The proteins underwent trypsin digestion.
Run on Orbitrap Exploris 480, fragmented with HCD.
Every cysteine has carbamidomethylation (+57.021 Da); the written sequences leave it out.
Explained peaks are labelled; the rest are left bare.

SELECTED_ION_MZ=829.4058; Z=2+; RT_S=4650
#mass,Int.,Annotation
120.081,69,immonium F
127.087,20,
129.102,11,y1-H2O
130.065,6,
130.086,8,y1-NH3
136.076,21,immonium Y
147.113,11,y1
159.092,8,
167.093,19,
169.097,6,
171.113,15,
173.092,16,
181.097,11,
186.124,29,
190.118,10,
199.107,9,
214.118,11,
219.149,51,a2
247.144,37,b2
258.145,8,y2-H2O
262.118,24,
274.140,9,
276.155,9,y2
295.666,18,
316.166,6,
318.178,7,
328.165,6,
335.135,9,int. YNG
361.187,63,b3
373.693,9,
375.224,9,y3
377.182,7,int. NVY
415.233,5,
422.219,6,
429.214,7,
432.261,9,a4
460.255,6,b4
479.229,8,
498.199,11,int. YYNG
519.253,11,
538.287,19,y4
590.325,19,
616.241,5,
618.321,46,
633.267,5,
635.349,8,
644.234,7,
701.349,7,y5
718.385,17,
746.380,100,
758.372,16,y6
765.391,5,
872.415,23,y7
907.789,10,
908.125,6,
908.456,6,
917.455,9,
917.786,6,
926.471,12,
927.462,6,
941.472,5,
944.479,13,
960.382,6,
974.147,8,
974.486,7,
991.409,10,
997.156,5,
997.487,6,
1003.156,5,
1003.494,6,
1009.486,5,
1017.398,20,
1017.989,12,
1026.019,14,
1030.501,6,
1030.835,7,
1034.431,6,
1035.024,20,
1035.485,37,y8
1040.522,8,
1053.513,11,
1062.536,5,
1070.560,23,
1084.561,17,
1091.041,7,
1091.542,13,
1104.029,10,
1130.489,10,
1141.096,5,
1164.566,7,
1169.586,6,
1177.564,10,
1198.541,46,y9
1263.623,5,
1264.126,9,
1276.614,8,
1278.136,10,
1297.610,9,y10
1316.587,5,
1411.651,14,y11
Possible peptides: {"VFNVYYNGYYVEK": "90%"}
Mods: none | Chemical formula: C81H108N16O22 | Theoretical neutral mass: 1656.7824 Da | Explained intensity: 37% | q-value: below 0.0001 | Neutral mass: 1656.797 Da